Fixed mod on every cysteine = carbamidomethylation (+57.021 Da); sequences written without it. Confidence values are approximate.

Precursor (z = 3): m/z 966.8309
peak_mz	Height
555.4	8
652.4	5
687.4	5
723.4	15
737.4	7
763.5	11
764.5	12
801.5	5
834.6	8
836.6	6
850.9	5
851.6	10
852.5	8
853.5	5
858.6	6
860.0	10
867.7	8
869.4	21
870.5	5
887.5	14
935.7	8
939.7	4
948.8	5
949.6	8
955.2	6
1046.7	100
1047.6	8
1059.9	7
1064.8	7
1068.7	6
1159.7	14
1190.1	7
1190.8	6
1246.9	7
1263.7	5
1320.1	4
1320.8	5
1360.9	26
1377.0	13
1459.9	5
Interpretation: KADGTYQPPTGVYLELTETADQFILK, 0.90
PTMs: none | Molecular formula: C132H204N30O43 | Matched intensity: 44% | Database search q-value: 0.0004 | Protein match: tRNA nuclease WapA (wapA, Q07833) | Position in protein: 976-1001 | Species: Bacillus subtilis | Observed mass: 2897.471 Da | Residues whose order the peaks leave open: K1-Q7, P8-L16, D21-F23, I24-K26
Fragment matches: 763.5 (y6) | 834.6 (y7) | 935.7 (y8) | 1064.8 (y9) | 764.5 (b7) | 867.7 (b16++) | 1263.7 (b23++) | 1046.7 (y9-H2O) | 858.6 (b16-H2O++) | 1377.0 (b25++ or y25-H2O++) | 1047.6 (y9-H2O isotope)

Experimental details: The biological source of the sample is Bacillus subtilis subsp. subtilis str. 168. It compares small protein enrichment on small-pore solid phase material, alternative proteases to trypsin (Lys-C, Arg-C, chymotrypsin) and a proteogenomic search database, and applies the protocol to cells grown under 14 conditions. Sample conditions: strain: 168 trp+; material: cells; extract: trypsin digest; method: LTQ Orbitrap Elite, CID. For digestion, trypsin was used. Peptides were fragmented with CID. Expect fragment mass errors of up to 0.5 m/z.